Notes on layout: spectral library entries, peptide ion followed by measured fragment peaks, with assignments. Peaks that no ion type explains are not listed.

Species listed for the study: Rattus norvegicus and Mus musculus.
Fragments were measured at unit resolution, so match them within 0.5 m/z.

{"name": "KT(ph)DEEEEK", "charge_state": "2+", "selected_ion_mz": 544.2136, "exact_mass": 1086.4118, "mz_array": [147.11, 276.05, 388.02, 405.07, 516.06, 534.17, 535.31, 959.04], "intensity_array": [60, 37, 20, 28, 23, 56, 100, 35], "label": ["y(1)", "y(2)", "y(3)-NH3", "y(3)", "y(4)-H2O", "y(4)", "precursor-H2O^2", "y(7)"]}
Confidence: 99%